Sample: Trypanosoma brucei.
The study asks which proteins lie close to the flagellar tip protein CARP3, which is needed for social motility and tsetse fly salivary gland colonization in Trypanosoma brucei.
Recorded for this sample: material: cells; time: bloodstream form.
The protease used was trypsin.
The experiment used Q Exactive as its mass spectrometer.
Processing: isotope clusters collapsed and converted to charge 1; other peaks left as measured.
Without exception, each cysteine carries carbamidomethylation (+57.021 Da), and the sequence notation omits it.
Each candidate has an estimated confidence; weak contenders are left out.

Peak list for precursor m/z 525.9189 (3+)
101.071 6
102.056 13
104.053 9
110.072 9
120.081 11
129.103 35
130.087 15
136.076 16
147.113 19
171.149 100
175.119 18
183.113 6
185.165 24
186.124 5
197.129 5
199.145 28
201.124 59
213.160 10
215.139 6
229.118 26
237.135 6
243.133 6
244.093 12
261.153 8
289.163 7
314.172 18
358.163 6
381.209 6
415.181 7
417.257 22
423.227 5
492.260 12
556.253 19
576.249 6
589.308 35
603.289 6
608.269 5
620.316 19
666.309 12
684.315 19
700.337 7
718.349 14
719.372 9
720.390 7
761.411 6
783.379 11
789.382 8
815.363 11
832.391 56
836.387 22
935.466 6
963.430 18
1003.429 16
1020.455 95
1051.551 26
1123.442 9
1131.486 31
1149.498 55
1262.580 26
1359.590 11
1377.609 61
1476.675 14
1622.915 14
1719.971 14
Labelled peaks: [(175.119, "y1+ +R"), (289.163, "y2+ +N"), (417.257, "y3+ +K"), (589.308, "y5+ +GD"), (718.349, "y6+ +E"), (832.391, "y7+ +N"), (963.430, "y8+ +M"), (1020.455, "y9+ +G"), (1149.498, "y10+ +E"), (1262.580, "y11+ +L"), (1377.609, "y12+ +D"), (1476.675, "y13+ +V"), (199.145, "b2+ +VV"), (314.172, "b3+ +D"), (700.337, "y6-H2O+"), (815.363, "y7-NH3+"), (1003.429, "y9-NH3+"), (1131.486, "y10-H2O+"), (1359.590, "y12-H2O+"), (171.149, "a2+"), (201.124, "internal-DL-CO"), (215.139, "internal-LE-CO"), (229.118, "internal-DL"), (243.133, "internal-LE"), (244.093, "internal-NE"), (358.163, "internal-DLE"), (415.181, "internal-DLEG"), (102.056, "Imm-E"), (104.053, "Imm-M")]
Putative IDs:
1. VVDLEGMNEGDKNR 99%
Mods: none
Molecular formula: C63H106N20O25S
Calculated mass: 1574.7359 Da
Precursor error: -0.6 ppm
Explained intensity: 65%
Bond coverage: 12 of 13
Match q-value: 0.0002
Precursor neutral mass: 1574.735 Da